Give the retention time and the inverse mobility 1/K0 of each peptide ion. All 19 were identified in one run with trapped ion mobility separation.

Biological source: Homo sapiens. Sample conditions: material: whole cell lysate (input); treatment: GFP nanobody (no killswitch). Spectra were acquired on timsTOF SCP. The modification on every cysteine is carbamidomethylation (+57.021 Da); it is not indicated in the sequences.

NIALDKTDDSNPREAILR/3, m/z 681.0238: 27.8 min, 1/K0 0.927
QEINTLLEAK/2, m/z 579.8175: 31.5 min, 1/K0 0.923
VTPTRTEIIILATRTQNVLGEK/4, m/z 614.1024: 43.6 min, 1/K0 0.842
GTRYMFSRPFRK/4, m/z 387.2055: 19.5 min, 1/K0 0.718
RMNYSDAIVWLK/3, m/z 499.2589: 41.4 min, 1/K0 0.800
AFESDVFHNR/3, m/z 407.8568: 24.0 min, 1/K0 0.733
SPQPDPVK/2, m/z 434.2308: 12.5 min, 1/K0 0.782
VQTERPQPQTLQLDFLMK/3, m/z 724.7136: 45.6 min, 1/K0 0.891
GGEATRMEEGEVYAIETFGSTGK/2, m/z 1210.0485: 41.1 min, 1/K0 1.301
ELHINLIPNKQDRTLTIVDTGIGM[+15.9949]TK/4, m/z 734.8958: 42.3 min, 1/K0 0.957
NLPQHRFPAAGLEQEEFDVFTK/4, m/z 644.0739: 42.1 min, 1/K0 0.897
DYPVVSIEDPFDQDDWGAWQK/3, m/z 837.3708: 57.0 min, 1/K0 0.889
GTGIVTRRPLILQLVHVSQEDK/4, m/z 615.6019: 40.5 min, 1/K0 0.906
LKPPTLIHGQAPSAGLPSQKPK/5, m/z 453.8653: 27.4 min, 1/K0 0.806
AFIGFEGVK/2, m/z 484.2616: 37.1 min, 1/K0 0.810
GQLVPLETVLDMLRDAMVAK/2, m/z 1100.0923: 64.3 min, 1/K0 1.388
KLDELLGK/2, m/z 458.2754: 23.5 min, 1/K0 0.813
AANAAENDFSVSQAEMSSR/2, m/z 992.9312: 28.4 min, 1/K0 1.132
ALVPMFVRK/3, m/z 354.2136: 33.7 min, 1/K0 0.683